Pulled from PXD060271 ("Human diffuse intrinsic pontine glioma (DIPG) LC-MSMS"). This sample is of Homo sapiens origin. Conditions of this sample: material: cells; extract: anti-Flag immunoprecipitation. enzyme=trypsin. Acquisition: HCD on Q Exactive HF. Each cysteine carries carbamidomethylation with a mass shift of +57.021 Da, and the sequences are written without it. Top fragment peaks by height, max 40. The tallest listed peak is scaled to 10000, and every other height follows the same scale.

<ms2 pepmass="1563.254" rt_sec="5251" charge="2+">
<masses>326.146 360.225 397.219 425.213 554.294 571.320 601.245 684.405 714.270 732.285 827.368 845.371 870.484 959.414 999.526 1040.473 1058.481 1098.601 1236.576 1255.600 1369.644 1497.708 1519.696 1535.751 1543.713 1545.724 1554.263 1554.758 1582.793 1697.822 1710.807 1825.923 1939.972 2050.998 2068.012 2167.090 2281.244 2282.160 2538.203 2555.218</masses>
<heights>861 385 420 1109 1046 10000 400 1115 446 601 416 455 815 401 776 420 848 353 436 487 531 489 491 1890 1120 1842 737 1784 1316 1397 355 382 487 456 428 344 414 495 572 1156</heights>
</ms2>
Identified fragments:
internal PNN: 326.146
y3: 360.225
internal PNNV: 425.213
y5-NH3: 554.294
y5: 571.320
b5: 601.245
y6: 684.405
b6-H2O: 714.270
b6: 732.285
b7-H2O: 827.368
b7: 845.371
y7: 870.484
b8: 959.414
y8: 999.526
b9-H2O: 1040.473
b9: 1058.481
y9: 1098.601
b13: 1543.713
y13: 1582.793
y14: 1697.822
y15: 1825.923
y16: 1939.972
y17-NH3: 2050.998
y17: 2068.012
y18: 2167.090
Peptide call: EVDEQMLNVQNKN(deam)SSYFVEWIPNNVK - 99%
PTMs: deamidation on N13; Elemental formula: C138H209N35O46S; Theoretical neutral mass: 3124.4812 Da; Matched intensity: 69%